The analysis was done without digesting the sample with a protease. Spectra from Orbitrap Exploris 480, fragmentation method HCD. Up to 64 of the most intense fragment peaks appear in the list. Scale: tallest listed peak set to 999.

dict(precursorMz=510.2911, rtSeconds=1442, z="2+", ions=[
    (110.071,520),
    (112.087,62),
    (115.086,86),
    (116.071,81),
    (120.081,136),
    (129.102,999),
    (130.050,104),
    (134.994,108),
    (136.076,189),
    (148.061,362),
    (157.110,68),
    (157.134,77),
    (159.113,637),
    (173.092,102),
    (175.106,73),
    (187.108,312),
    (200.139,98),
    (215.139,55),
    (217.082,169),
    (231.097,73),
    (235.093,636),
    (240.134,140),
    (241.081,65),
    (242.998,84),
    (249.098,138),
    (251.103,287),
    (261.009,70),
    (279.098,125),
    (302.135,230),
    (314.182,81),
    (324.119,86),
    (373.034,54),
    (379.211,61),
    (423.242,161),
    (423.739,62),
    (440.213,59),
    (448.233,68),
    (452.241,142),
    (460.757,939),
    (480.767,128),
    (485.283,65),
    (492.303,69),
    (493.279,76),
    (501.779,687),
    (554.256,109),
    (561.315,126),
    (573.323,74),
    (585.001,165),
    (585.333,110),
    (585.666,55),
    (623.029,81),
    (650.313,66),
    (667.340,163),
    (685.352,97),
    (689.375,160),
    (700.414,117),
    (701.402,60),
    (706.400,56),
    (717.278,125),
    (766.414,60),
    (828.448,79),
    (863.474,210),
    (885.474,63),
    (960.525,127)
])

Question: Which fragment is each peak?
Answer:
175.106  y_2 +GV
700.414  y_6
863.474  y_7 +Y
448.233  b_3 +RYQ
561.315  b_4 +L
689.375  b_5 +Q
423.242  b_6(2+) +R
314.182  y_3-NH3
828.448  b_6-NH3
885.474  b_7-NH3
501.779  prec-NH3(2+)
112.087  R-NH3 immonium
136.076  Y immonium

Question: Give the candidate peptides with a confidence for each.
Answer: RYQLQRGV (very high, 99%)

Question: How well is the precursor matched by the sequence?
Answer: The error is +0.4 ppm relative to the theoretical m/z of 510.2909.

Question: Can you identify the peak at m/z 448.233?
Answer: What appears at m/z 448.233 is b_3, namely the first 3 residues (RYQ), charge 1+.

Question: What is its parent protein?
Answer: Aldo-keto reductase family 1 member C1 (AKR1C1, Q04828, Homo sapiens), residues 258 to 265; number of other genes with the same peptide: 4.

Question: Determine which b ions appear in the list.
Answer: b3, b4, b5 and b6.